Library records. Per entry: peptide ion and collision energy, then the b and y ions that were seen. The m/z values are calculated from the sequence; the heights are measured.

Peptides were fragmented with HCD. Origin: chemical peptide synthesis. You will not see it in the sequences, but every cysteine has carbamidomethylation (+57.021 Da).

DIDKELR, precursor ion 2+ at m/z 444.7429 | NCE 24
175.119	95	y1
229.118	301	b2
273.174	99	y4++
288.203	409	y2
330.687	584	y5++
344.145	90	b3
387.229	578	y6++
417.246	268	y3
472.240	44	b4
545.341	321	y4
601.283	126	b5
660.367	999	y5
714.367	20	b6
773.452	4	y6

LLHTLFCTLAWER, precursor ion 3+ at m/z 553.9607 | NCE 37
175.119	265	y1
227.175	9	b2
304.162	97	y2
363.221	19	b6++
364.234	113	b3
465.282	131	b4
490.241	425	y3
561.278	999	y4
578.366	130	b5
674.362	342	y5
725.434	120	b6
775.410	244	y6
885.465	41	b7
935.440	61	y7
986.513	30	b8

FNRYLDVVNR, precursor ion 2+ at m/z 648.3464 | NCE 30
175.119	350	y1
262.119	44	b2
289.162	31	y2
388.230	80	y3
405.201	32	b6++
418.220	139	b3
487.299	981	y4
517.791	48	y8++
602.326	145	y5
715.410	109	y6
809.394	999	b6
878.473	315	y7
908.462	202	b7
1007.531	139	b8
1121.574	190	b9

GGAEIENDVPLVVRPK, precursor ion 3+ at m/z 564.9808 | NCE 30
115.050	35	b2
147.113	84	y1
186.087	168	b3
244.166	71	y2
315.130	224	b4
400.267	45	y3
404.774	463	y7++
428.214	82	b5
454.308	70	y8++
499.335	160	y4
557.257	49	b6
568.843	96	y10++
598.404	213	y5
633.364	237	y11++
689.906	280	y12++
711.488	80	y6
754.428	166	y13++
786.326	115	b8
808.540	999	y7
907.609	42	y8
1022.636	42	y9

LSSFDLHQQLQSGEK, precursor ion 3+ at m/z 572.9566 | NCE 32
147.113	522	y1
201.123	723	b2
333.177	189	y3
420.209	440	y4
435.224	85	b4
459.238	47	y8++
527.767	512	y9++
548.267	195	y5
584.309	375	y10++
585.301	58	b10++
641.823	384	y11++
661.352	181	y6
715.357	401	y12++
758.873	949	y13++
789.410	279	y7
800.394	75	b7
802.389	999	y14++
917.469	375	y8
1054.528	281	y9

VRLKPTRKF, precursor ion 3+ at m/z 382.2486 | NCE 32
166.086	97	y1
249.182	53	b4++
256.177	531	b2
276.169	12	y4++
294.181	48	y2
297.708	62	b5++
324.695	393	y5++
369.261	177	b3
426.282	92	b7++
450.282	101	y3
490.330	162	b8++
497.356	563	b4
523.335	56	y8++
551.330	511	y4
648.383	999	y5
695.456	8	b6
776.478	9	y6

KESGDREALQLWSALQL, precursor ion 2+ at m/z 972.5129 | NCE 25
258.145	12	b2
260.160	208	y2
373.245	92	y3
444.282	27	y4
517.225	73	b5
531.314	89	y5
614.320	46	b11++
707.360	125	b12++
717.393	100	y6
750.876	130	b13++
786.394	399	b14++
802.369	24	b7
830.477	41	y7
842.936	751	b15++
843.944	12	y15++
873.406	47	b8
906.966	999	b16++
908.465	22	y16++
958.536	35	y8
986.490	84	b9
1071.620	13	y9
1114.549	90	b10
1227.633	109	b11
1413.712	75	b12
1427.801	12	y12

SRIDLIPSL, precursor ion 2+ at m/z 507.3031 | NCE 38
132.102	64	y1
219.134	181	y2
244.140	34	b2
316.187	480	y3
357.224	15	b3
472.251	859	b4
585.336	999	b5
698.420	552	b6
795.472	4	b7
882.504	30	b8

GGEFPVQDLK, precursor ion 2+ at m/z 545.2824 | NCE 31
147.113	522	y1
244.093	17	b3
260.197	999	y2
375.224	40	y3
715.341	43	b7
830.368	843	b8
943.452	79	b9
975.515	17	y8

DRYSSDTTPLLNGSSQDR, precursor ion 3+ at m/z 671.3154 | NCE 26
175.119	87	y1
290.146	21	y2
382.170	16	y7++
418.204	30	y3
438.712	72	y8++
463.696	57	b8++
505.237	97	y4
512.223	170	b9++
543.781	842	y10++
568.765	121	b10++
592.269	185	y5
594.304	77	y11++
625.307	113	b11++
649.290	568	y6
710.839	66	b13++
724.290	110	b6
763.333	999	y7
825.337	177	b7
876.417	417	y8
926.385	921	b8
989.501	95	y9
1086.554	295	y10
1136.522	402	b10
1249.606	65	b11